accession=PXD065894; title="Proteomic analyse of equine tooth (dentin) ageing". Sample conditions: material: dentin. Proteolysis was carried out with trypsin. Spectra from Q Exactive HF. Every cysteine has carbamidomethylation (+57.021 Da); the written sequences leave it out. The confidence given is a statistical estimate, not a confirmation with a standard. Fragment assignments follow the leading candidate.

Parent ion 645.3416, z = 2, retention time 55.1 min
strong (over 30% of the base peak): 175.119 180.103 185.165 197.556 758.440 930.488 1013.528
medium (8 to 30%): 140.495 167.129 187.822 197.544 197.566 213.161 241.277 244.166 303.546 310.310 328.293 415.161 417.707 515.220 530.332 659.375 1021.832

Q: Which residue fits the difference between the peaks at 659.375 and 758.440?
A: The gap comes to 99.065. The residue that fits is valine (V), residue mass 99.068.

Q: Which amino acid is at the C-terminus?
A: Arginine (R).

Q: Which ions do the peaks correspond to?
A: 175.119 (y1) | 530.332 (y4) | 659.375 (y5) | 758.440 (y6) | 930.488 (y8) | 213.161 (b2) | 1013.528 (y9-CH4SO) | 185.165 (a2)

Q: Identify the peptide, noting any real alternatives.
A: VLM[Oxidation]GDVEELIR
ID confidence: confident

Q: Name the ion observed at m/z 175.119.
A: The peak at m/z 175.119 is assigned to y1, which represents the last residue (R), charge 1+.

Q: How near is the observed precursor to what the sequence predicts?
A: The calculated m/z equals 645.3421; accordingly, the error equals -0.8 ppm.